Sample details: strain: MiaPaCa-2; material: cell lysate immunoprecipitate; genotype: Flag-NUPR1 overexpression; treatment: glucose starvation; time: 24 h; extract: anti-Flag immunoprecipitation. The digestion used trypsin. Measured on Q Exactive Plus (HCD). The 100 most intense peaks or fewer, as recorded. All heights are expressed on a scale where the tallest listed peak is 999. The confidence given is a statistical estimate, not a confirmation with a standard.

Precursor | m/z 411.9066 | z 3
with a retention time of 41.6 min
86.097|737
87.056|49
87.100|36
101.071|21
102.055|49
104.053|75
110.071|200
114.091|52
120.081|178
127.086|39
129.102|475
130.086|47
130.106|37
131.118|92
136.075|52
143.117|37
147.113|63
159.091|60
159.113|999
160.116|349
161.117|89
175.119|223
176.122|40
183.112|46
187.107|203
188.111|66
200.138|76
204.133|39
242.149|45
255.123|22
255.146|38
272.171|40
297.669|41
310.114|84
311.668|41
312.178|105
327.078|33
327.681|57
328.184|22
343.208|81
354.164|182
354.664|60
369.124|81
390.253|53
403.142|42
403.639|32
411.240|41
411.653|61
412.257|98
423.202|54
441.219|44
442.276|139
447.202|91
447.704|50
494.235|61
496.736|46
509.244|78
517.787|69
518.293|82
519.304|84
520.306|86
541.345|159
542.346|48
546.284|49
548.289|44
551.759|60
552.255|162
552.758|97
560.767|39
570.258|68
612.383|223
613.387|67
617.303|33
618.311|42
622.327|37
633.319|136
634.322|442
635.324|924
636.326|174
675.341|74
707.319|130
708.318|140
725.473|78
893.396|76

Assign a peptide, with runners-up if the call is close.
AKN(+0.98)GHLAVVAPR
Estimated confidence: strong, 95%

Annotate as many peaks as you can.
y1 175.119; y2 272.171; y3 343.208; y4 442.276; y5 541.345; y6 612.383; y7 725.473; y10 2+ 517.787; b2 200.138; b5 509.244; b5 2+ 255.123; b6 622.327; b6 2+ 311.668; y2-NH3 255.146; b2-NH3 183.112; int N(+0.98)GH 310.114; immonium L/I 86.097; immonium H 110.071; immonium L/I M+1 87.100; y1 M+1 176.122; y10 2+ M+1 518.293; y5 M+1 542.346; y6 M+1 613.387

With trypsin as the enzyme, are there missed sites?
1; cleavage was missed after K2.

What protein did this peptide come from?
Unconventional myosin-Ic (MYO1C, O00159), residues 1048 to 1059.

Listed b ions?
b2, b5 and b6.

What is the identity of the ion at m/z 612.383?
m/z 612.383 is labelled y6, which refers to the last 6 residues (AVVAPR), charge 1+.